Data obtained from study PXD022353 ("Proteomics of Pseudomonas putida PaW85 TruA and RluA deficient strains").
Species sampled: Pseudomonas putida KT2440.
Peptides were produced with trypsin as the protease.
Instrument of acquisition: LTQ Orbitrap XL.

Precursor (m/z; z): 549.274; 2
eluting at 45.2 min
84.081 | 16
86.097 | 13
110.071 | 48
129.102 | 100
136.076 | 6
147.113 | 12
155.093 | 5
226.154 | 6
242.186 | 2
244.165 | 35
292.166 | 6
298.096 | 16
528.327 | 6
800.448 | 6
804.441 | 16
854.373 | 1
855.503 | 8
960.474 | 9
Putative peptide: HC[Carbamidomethyl]VDIASAPK
Probability: 90%
Matched intensity: 84%
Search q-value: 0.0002
From protein: Homoserine O-succinyltransferase (metXS, Q88CT3)
Location: 176-185
Observed mass: 1096.533 Da
Order not fixed by the main ion series: V3-A8
Assigned peaks:
84.081 | 16 Imm-K-NH3
86.097 | 13 Imm-L/I
110.071 | 48 Imm-H
129.102 | 100 y1-H2O
136.076 | 6 ?
147.113 | 12 y1
155.093 | 5 ?
226.154 | 6 y2-H2O
242.186 | 2 ?
244.165 | 35 y2
292.166 | 6 ?
298.096 | 16 b2
528.327 | 6 ?
800.448 | 6 y8
804.441 | 16 ?
854.373 | 1 b8
855.503 | 8 ?
960.474 | 9 y9